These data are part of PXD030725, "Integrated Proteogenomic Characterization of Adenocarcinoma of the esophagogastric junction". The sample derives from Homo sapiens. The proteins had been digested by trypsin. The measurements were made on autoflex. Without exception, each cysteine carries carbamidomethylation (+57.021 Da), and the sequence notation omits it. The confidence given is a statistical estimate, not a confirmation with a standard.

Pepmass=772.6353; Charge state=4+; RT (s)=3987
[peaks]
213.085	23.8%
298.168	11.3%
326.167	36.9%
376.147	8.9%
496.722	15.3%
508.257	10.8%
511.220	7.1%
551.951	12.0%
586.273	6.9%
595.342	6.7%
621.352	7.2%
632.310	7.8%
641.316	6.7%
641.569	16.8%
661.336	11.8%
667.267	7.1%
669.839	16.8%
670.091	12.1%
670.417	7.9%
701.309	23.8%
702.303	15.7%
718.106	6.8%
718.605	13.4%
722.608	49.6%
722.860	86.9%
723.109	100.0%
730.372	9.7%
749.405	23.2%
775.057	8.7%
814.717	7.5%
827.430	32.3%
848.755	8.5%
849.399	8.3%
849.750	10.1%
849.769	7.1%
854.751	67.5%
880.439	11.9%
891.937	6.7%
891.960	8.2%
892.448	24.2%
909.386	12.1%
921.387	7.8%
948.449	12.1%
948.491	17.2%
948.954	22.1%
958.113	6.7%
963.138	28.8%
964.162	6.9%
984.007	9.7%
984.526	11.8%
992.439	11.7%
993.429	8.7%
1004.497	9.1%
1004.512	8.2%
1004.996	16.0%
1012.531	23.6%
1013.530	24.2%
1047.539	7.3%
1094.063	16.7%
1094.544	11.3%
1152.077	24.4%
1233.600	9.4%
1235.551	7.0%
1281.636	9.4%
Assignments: y4 = 508.257, y5 +L = 621.352, y6 +Q = 749.405, y7 +M = 880.439, y14 2+ = 827.430, y14 3+ = 551.951, y15 2+ +E = 891.960, y16 2+ +L = 948.491, y17 2+ +A = 984.007, y18 2+ +G = 1012.531, y19 2+ +Y = 1094.063, y22 2+ +PYD = 1281.636, y22 3+ = 854.751, y23 3+ +L = 892.448, y25 3+ +PD = 963.138, y25 4+ = 722.608, b3 +SLP = 298.168, b17 2+ = 948.449, int LPD = 326.167, int PYD = 376.147, int PHINAQ = 661.336, int PYDYGA = 667.267, int PDLPYD = 701.309, y25 4+ M+1 = 722.860, y25 4+ M+2 = 723.109, b17 2+ M+1 = 948.954
ID: SLPDLPYDYGALEPHINAQIMQLHHSK
How sure: very high, 99%
Molecular formula: C139H211N37O41S
Monoisotopic mass: 3086.5284 Da
Bond coverage: 15 of 26
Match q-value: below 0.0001
Protein: Superoxide dismutase [Mn], mitochondrial (SOD2, P04179)
Location: 27-53
Peptide ends: one end was not made by the enzyme
Residues the ladder does not order: S1-L2, P6-D8, P14-N17, A18-I20, H24-K27